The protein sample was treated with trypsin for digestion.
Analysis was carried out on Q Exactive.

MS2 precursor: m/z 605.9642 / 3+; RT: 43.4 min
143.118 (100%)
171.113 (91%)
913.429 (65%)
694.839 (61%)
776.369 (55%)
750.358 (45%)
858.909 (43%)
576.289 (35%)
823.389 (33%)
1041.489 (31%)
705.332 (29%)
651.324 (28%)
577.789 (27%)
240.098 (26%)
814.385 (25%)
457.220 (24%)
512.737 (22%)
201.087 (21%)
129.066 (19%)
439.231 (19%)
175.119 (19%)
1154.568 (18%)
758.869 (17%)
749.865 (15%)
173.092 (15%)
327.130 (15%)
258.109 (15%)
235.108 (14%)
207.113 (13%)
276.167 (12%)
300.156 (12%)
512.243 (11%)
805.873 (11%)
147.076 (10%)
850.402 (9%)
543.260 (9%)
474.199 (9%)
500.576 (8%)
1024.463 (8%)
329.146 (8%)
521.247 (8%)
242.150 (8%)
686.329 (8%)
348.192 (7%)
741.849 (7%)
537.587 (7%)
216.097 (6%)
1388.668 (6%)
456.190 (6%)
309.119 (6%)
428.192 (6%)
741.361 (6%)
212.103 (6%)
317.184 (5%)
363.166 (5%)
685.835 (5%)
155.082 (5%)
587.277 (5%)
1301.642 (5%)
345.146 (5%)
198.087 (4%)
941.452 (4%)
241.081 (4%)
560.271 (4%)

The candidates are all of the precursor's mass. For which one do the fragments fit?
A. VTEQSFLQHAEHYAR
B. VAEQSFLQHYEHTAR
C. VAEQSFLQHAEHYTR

C fits best. Counting the matched b and y ions gives 2 for A, 17 for B and 21 for C.

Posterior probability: 99%
Annotated peaks:
m/z 143.118: a2+
m/z 171.113: b2+
m/z 173.092: internal AE-CO
m/z 175.119: y1+
m/z 198.087: internal QS-H2O
m/z 201.087: internal AE
m/z 207.113: internal SF-CO
m/z 216.097: internal QS
m/z 235.108: internal SF
m/z 240.098: internal EQ-H2O
m/z 242.150: internal LQ
m/z 258.109: internal EQ
m/z 276.167: y2+
m/z 300.156: b3+
m/z 329.146: internal AEQ
m/z 348.192: internal SFL
m/z 363.166: internal QSF
m/z 439.231: y3+
m/z 457.220: y7++
m/z 512.243: b9-NH3++
m/z 512.737: y8-NH3++
m/z 521.247: y8++
m/z 576.289: y4+
m/z 577.789: y9++
m/z 651.324: y10++
m/z 685.835: y11-H2O++
m/z 686.329: y11-NH3++
m/z 694.839: y11++
m/z 705.332: y5+
m/z 749.865: y12-H2O++
m/z 750.358: y12-NH3++
m/z 758.869: y12++
m/z 776.369: y6+
m/z 814.385: y13-H2O++
m/z 823.389: y13++
m/z 850.402: y14-NH3++
m/z 858.909: y14++
m/z 913.429: y7+
m/z 1024.463: y8-NH3+
m/z 1041.489: y8+
m/z 1154.568: y9+
m/z 1301.642: y10+
m/z 1388.668: y11+